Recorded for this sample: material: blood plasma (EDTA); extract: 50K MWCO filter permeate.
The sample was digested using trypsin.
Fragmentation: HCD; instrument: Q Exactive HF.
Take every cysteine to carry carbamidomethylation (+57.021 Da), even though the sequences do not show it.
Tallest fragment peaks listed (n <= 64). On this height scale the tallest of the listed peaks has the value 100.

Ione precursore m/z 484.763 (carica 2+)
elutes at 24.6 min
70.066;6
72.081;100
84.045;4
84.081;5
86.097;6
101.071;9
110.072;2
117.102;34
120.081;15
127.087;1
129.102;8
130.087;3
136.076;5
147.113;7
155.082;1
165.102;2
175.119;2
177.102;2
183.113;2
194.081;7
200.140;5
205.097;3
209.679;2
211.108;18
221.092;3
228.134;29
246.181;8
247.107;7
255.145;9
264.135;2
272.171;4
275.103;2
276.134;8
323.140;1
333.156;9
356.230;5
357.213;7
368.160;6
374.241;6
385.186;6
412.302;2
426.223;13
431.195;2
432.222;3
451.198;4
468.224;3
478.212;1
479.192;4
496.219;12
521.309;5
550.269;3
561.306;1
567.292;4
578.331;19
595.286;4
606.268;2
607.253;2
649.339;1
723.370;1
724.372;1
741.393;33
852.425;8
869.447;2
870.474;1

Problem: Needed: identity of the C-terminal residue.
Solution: Lysine (K).

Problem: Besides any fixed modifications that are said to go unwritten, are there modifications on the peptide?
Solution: No, none.

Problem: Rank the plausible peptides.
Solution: VQYGFQVK [secure]

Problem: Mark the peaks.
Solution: y1 +K = 147.113, y2 +V = 246.181, y3 +Q = 374.241, y4 +F = 521.309, y5 +G = 578.331, y6 +Y = 741.393, y7 +Q = 869.447, b2 +VQ = 228.134, b5 +YGF = 595.286, y1-H2O = 129.102, y1-NH3 = 130.087, y3-H2O = 356.230, y3-NH3 = 357.213, y5-NH3 = 561.306, y6-NH3 = 724.372, y7-NH3 = 852.425, b2-NH3 = 211.108, b4-NH3 = 431.195, a2 = 200.140, a5 = 567.292, internal-GF-CO = 177.102, internal-GF = 205.097, internal-YG = 221.092, internal-FQ = 276.134, internal-GFQ = 333.156, internal-YGF = 368.160, internal-GFQV = 432.222, internal-QYGF = 496.219, imm V = 72.081, imm Q-NH3 = 84.045, imm K-NH3 = 84.081, imm Q = 101.071, imm F = 120.081, imm Y = 136.076

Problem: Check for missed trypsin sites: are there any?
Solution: No site was missed.

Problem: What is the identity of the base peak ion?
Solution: Assignment for m/z 72.081: imm V, i.e. the immonium ion of valine.

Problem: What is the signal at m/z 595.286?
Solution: Ion b5 is the peak at m/z 595.286: the first 5 residues (VQYGF), charge 1+.